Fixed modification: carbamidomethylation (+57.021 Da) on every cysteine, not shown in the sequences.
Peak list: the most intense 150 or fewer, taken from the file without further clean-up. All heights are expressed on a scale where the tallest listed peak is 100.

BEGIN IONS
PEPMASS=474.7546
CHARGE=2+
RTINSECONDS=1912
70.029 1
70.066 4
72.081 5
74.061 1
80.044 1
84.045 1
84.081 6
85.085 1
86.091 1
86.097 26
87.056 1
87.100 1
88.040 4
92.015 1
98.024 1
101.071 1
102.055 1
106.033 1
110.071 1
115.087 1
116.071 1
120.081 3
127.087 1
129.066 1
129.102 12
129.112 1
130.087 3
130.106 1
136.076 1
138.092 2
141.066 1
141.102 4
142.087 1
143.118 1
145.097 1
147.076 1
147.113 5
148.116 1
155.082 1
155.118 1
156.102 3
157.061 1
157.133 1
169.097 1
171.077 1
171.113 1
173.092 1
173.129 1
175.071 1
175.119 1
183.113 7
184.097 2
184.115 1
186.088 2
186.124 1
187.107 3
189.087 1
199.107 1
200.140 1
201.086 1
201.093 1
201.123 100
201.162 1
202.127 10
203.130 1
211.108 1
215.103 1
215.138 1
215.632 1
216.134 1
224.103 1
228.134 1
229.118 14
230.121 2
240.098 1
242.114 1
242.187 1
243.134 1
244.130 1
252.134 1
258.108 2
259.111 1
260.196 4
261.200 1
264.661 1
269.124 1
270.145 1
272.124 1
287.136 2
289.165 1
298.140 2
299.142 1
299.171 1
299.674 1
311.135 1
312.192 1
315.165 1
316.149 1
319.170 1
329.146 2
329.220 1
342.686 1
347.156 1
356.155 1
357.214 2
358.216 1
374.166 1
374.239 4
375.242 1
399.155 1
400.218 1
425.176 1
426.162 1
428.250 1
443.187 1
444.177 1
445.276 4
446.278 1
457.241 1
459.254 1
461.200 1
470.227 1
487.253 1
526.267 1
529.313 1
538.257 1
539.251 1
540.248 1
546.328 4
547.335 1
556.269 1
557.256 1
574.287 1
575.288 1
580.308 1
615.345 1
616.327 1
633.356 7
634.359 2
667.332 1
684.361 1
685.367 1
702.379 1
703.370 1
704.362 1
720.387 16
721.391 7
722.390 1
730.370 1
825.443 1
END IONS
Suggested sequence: DLSSTANLK, probability 99%
Modified residues: none
Molecular formula: C39H69N11O16
Theoretical neutral mass: 947.4924 Da
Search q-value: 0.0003
Measured neutral mass: 947.495 Da
Order not shown by the fragments: D1-L2
Ion assignments: 201.123 is a2, 86.097 is Imm-L/I, 720.387 is y7, 229.118 is b2, 129.102 is y1-H2O, 202.127 is a2 13C, 721.391 is y7 13C, 633.356 is y6, 84.081 is Imm-K-NH3, 147.113 is y1, 88.040 is a1, 374.239 is y3, 260.196 is y2, 546.328 is y5, 445.276 is y4, 130.087 is y1-NH3, 357.214 is y3-NH3, 634.359 is y6 13C, 287.136 is int. TAN, 230.121 is b2 13C, 186.088 is int. AN, 298.140 is b3-H2O, 299.171 is int. ANL, 702.379 is y7-H2O, 145.097 is int. TA-CO, 74.061 is Imm-T, 173.092 is int. TA, 200.140 is int. NL-CO, 316.149 is b3, 87.056 is Imm-N, 147.076 is int. SS-CO, 547.335 is y5 13C, 347.156 is int. SSTA, 87.100 is Imm-L/I 13C, 175.071 is int. SS, 189.087 is int. ST, 428.250 is y4-NH3, 228.134 is int. NL, 269.124 is int. TAN-H2O, 722.390 is y7 13C2, 211.108 is b2-H2O, 155.082 is int. TA-H2O, 446.278 is y4 13C, 374.166 is int. STAN, 130.106 is y1-H2O 13C, 400.218 is int. TANL, 615.345 is y6-H2O, 375.242 is y3 13C, 261.200 is y2 13C, 171.077 is int. ST-H2O, 203.130 is a2 13C2, 264.661 is y5-H2O++, 358.216 is y3-NH3 13C, 557.256 is b6-H2O, 242.187 is y2-H2O, 148.116 is y1 13C, 157.061 is int. SS-H2O, 616.327 is y6-NH3, 85.085 is Imm-K-NH3 13C, 299.142 is b3-H2O 13C

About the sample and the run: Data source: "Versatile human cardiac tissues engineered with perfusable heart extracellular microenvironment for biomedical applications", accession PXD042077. The sample was sourced from Sus scrofa domesticus. Porcine hearts decellularized and processed to ECM hydrogel; bottom-up proteomics digestion; LC-MS/MS on Q Exactive HF. Sample details: material: decellularized heart extracellular matrix hydrogel. The digestion used trypsin. Spectra from Q Exactive HF, fragmentation method HCD.